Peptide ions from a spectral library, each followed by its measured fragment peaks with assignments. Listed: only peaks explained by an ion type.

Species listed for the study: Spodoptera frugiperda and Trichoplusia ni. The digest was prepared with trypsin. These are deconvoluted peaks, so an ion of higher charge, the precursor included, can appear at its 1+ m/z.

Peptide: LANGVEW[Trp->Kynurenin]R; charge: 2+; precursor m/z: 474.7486
m/z 112.09 (69) (imm. R-NH3),
m/z 157.13 (999) (a2),
m/z 158.09 (165) (y1-NH3),
m/z 172.07 (157) (int. NG),
m/z 175.12 (801) (y1),
m/z 185.13 (499) (b2),
m/z 186.09 (69) (int. AN),
m/z 243.11 (64) (int. ANG),
m/z 271.14 (155) (int. NGV),
m/z 297.16 (118) (y4^2+),
m/z 348.17 (248) (y2-NH3),
m/z 365.19 (525) (y2),
m/z 494.24 (474) (y3),
m/z 593.31 (145) (y4),
m/z 650.33 (545) (y5),
m/z 747.34 (307) (y6-NH3),
m/z 764.37 (940) (y6),
m/z 818.38 (240) (y7-NH3),
m/z 835.40 (561) (y7)
Match probability: 0.90

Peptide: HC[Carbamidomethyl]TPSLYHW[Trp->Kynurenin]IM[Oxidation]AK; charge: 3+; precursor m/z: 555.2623
m/z 110.07 (999) (imm. H),
m/z 129.10 (370) (y1-H2O),
m/z 130.09 (179) (y1-NH3),
m/z 133.04 (34) (imm. C(cam)),
m/z 136.08 (399) (imm. Y),
m/z 147.11 (251) (y1),
m/z 159.09 (38) (imm. W),
m/z 185.09 (42) (int. PS),
m/z 200.14 (65) (y2-H2O),
m/z 201.12 (47) (y2-NH3),
m/z 218.15 (70) (y2),
m/z 298.10 (152) (b2),
m/z 301.13 (50) (int. YH),
m/z 301.19 (68) (y3-CH4SO),
m/z 328.14 (46) (int. HW[Trp->Kynurenin]),
m/z 365.19 (62) (y3),
m/z 399.15 (57) (b3),
m/z 414.27 (34) (y4-CH4SO),
m/z 478.27 (43) (y4),
m/z 565.22 (36) (b5-H2O),
m/z 583.23 (38) (b5),
m/z 668.34 (54) (y5),
m/z 696.31 (41) (b6),
m/z 741.41 (79) (y6-CH4SO),
m/z 805.41 (138) (y6),
m/z 1186.51 (65) (b9)
Match probability: 0.90

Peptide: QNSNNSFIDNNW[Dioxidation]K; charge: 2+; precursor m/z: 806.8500
m/z 120.08 (186) (imm. F),
m/z 129.10 (408) (y1-H2O),
m/z 130.09 (171) (y1-NH3),
m/z 147.11 (296) (y1),
m/z 201.12 (367) (int. ID-CO),
m/z 202.08 (279) (int. NS),
m/z 225.10 (285) (b2-H2O),
m/z 226.08 (488) (b2-NH3),
m/z 229.09 (170) (int. NN),
m/z 229.12 (244) (int. ID),
m/z 243.11 (294) (b2),
m/z 312.13 (151) (b3-H2O),
m/z 313.11 (149) (b3-NH3),
m/z 330.14 (115) (b3),
m/z 348.15 (453) (y2-NH3),
m/z 365.18 (357) (y2),
m/z 426.17 (145) (b4-H2O),
m/z 427.16 (105) (b4-NH3),
m/z 462.19 (148) (y3-NH3),
m/z 479.22 (333) (y3),
m/z 541.20 (182) (b5-NH3),
m/z 576.24 (229) (y4-NH3),
m/z 593.27 (628) (y4),
m/z 628.23 (197) (b6-NH3),
m/z 708.29 (999) (y5),
m/z 774.31 (146) (b7-H2O),
m/z 804.35 (98) (y6-NH3),
m/z 821.38 (575) (y6),
m/z 968.45 (365) (y7),
m/z 1002.42 (124) (b9-H2O),
m/z 1055.48 (298) (y8),
m/z 1370.58 (108) (y11)
Match probability: 0.90

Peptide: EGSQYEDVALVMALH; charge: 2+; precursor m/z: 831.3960
m/z 110.07 (397) (imm. H),
m/z 136.08 (472) (imm. Y),
m/z 156.08 (999) (y1),
m/z 169.06 (131) (b2-H2O),
m/z 187.07 (139) (b2),
m/z 255.11 (239) (int. GSQ-H2O),
m/z 256.09 (162) (b3-H2O),
m/z 269.16 (252) (y2),
m/z 273.12 (265) (int. GSQ),
m/z 340.20 (225) (y3),
m/z 384.15 (305) (b4-H2O),
m/z 399.22 (91) (int. DVAL),
m/z 471.24 (282) (y4),
m/z 547.22 (92) (b5-H2O),
m/z 570.31 (127) (y5),
m/z 754.42 (139) (y7)
Match probability: 0.99